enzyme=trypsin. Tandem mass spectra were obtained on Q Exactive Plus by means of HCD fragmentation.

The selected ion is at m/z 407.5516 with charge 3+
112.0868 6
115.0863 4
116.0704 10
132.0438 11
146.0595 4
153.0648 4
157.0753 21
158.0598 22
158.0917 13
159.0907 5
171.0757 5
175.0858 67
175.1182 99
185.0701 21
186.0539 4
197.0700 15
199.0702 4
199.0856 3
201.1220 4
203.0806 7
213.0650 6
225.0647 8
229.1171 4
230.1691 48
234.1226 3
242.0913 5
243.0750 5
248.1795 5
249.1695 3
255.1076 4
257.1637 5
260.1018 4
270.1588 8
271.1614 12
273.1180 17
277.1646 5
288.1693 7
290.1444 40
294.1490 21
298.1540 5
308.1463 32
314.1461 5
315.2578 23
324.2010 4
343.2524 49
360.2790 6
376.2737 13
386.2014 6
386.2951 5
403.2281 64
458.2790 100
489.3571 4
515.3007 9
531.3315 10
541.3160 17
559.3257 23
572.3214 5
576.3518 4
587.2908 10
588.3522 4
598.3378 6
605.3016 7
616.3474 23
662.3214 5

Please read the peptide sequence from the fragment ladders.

The precursor ion at m/z 407.5516 carries charge 3+, so its neutral mass is 1219.633 Da.

y ions, from the C-terminus, starting at water plus a proton (19.018):
y1 175.1182: +156.1004 = R
y2 290.1444: +115.0262 = D
y3 403.2281: +113.0837 = L/I
y 605.3016: +202.0735 = a gap that fits A + M, or D + S (order open)
y 662.3214: +57.0198 = G
Delta (MH+ - last y): 558.32 = a gap that this step does not resolve

With a proton (1.007) as the starting point, the b ladder from the N-terminus reads:
b1 343.2524: +342.2451 = L/I with the terminal +229.16
b2 458.2790: +115.0266 = D
b3 559.3257: +101.0467 = T
b4 616.3474: +57.0217 = G

That gives (tmt)-LDTG[202.0735 Da]LDR; these steps do not settle the rest. Any L could be I.

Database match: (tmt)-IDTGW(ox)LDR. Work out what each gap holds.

202.0735 Da is W(ox), whose residues add up to 202.074.
Its calculated mass is 1219.640 Da, and the precursor gives 1219.633.

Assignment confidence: 90%
Ions assigned: {"y1 +R": 175.1182, "y2 +D": 290.1444, "y3 +L": 403.2281, "y4 +W(ox)": 605.3016, "y5 +G": 662.3214, "b1 +(tmt)-I": 343.2524, "b2 +D": 458.2790, "b3 +T": 559.3257, "b4 +G": 616.3474, "y1-NH3": 158.0917, "y2-NH3": 273.1180, "y3-NH3": 386.2014, "y4-H2O": 587.2908, "y4-H2O 2+": 294.1490, "b3-H2O": 541.3160, "b4-H2O": 598.3378, "a1": 315.2578, "a3": 531.3315, "a4": 588.3522, "int LD-CO": 201.1220, "int LD": 229.1171, "int GW(ox)": 260.1018, "imm(R-NH3)": 112.0868, "imm(W)": 159.0907, "whole tag": 230.1691}